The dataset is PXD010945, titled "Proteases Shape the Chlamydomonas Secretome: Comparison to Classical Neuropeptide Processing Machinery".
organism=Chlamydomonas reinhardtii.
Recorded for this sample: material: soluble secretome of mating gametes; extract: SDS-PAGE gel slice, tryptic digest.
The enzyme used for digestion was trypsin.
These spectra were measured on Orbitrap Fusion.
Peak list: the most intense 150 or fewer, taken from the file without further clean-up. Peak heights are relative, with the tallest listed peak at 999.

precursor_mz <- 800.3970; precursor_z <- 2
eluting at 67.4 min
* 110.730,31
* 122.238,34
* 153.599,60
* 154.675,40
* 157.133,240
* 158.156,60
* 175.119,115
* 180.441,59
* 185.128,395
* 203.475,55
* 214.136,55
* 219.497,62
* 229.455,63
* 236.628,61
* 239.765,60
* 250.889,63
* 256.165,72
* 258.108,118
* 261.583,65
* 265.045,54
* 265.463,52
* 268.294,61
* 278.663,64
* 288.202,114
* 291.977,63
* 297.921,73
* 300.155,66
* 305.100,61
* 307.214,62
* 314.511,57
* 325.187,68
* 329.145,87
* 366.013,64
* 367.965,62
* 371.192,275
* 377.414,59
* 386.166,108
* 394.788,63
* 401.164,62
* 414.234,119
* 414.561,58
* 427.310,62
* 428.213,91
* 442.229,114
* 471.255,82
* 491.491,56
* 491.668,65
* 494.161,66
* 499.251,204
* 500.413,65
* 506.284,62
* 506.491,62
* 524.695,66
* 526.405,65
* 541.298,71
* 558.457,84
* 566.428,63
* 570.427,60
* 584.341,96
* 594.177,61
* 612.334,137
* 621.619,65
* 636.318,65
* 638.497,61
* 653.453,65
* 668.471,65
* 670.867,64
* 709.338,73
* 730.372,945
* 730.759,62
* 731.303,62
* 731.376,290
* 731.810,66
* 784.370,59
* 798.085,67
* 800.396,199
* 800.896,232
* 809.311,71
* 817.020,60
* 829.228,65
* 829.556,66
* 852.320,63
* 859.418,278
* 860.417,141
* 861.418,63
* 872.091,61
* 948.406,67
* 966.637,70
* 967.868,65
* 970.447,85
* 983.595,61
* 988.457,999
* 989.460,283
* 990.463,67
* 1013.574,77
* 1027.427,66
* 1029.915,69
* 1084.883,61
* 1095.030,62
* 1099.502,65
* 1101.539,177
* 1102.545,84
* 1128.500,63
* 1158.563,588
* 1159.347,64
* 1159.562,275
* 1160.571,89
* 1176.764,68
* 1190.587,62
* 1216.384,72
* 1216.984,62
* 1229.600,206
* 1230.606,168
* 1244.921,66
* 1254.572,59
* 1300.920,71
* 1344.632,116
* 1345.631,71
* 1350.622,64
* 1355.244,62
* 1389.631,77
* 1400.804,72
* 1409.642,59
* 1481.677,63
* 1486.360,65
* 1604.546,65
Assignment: LAADAGIEEPSEELR
Confidence: 0.99
Modifications: none; Monoisotopic mass: 1598.7788 Da; Error: +0.4 ppm; Matched intensity: 57%; Cleavages seen: 10 of 14; Source protein: Uncharacterized protein (CHLRE_07g345500v5, A0A2K3DKY9); Protein positions: 107-121; Protein's organism: Chlamydomonas reinhardtii; Precursor neutral mass: 1598.779 Da
What each peak is: 157.133 a2 | 175.119 y1 | 185.128 b2 | 256.165 b3 | 258.108 internal-AAD | 288.202 y2 | 300.155 internal-GIE | 329.145 internal-AADA | 371.192 b4 | 414.234 a5 | 442.229 b5 | 471.255 a6 | 499.251 b6 | 584.341 a7 | 612.334 b7 | 730.372 y6 | 731.376 y6 13C | 800.396 precursor^2 | 800.896 precursor^2 13C | 859.418 y7 | 860.417 y7 13C | 861.418 y7 13C2 | 970.447 y8-H2O | 988.457 y8 | 989.460 y8 13C | 990.463 y8 13C2 | 1101.539 y9 | 1102.545 y9 13C | 1158.563 y10 | 1159.562 y10 13C | 1160.571 y10 13C2 | 1229.600 y11 | 1230.606 y11 13C | 1344.632 y12 | 1345.631 y12 13C